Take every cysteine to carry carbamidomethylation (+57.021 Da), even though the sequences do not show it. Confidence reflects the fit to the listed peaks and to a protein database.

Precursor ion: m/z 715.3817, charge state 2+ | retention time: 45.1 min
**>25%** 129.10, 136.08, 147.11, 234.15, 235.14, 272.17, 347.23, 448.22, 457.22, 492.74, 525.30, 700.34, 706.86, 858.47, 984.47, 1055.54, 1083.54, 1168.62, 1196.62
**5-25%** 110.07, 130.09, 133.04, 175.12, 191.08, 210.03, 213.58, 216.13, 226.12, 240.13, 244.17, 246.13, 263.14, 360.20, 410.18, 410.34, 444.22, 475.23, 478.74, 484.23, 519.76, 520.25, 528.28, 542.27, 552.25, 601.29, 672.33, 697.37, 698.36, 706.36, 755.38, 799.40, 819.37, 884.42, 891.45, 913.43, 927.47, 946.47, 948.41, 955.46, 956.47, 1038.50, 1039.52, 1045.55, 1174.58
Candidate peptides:
  CLGRNPTNAVISK - high
Modified residues: only the fixed ones | Molecular formula: C59H104N20O19S | Calculated mass: 1428.7507 Da | Precursor mass error: -1.3 ppm | Share of listed intensity explained: 51% | Bond coverage: 6 of 12 | Neutral mass: 1428.749 Da | Order not shown by the fragments: C1-N5, P6-N8
Matched peaks: 147.11 y1; 234.15 y2; 347.23 y3; 601.29 b5; 913.43 b8; 457.22 b8^2+; 984.47 b9; 492.74 b9^2+; 1083.54 b10; 542.27 b10^2+; 1196.62 b11; 129.10 y1-H2O; 130.09 y1-NH3; 216.13 y2-H2O; 448.22 b8-H2O^2+; 484.23 b9-NH3^2+; 133.04 a1; 246.13 a2; 956.47 a9; 1055.54 a10; 706.86 parent-NH3^2+

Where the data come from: The biological material was derived from Dreissena rostriformis bugensis. The sample: material: digestive gland. Peptides were generated by digestion with trypsin. Acquisition was done on Q Exactive HF-X.